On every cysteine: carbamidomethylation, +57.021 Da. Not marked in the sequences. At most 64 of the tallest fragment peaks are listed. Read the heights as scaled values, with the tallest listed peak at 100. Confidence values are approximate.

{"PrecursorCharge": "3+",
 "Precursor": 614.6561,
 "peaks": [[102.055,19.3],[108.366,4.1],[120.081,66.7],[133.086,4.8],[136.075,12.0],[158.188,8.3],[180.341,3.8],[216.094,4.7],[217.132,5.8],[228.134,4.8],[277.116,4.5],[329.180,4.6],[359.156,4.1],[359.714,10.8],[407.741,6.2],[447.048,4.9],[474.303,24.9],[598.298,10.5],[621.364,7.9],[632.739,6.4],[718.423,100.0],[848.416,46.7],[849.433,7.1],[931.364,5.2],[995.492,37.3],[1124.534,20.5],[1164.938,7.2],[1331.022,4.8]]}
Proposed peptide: LRVDYSGGFEPFSVLR
Certainty: probable
Other possibilities: none found
Modified residues: none
Molecular formula: C85H128N22O24
Theoretical neutral mass: 1840.9472 Da
Share of listed intensity explained: 81%
Cleavages seen: 6 of 15
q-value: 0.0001
Taxon: Homo sapiens
Identified fragments:
  102.055 immonium E
  120.081 immonium F
  136.075 immonium Y
  277.116 FE internal
  359.714 y6 2+
  474.303 y4
  598.298 y11 2+
  621.364 y5
  718.423 y6
  848.416 b8
  995.492 b9
  1124.534 b10

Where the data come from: In terms of species, the sample is from Homo sapiens. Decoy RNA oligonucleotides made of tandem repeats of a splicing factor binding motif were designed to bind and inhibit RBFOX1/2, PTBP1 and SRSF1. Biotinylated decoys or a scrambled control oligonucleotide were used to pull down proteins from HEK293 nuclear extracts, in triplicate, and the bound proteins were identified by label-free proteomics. The sample: strain: HEK293; material: nuclear extract; extract: biotinylated RNA oligonucleotide pull-down. The digesting enzyme was trypsin. The experiment used Q Exactive as its mass spectrometer. Note that fragments of known charge are reported as if singly charged.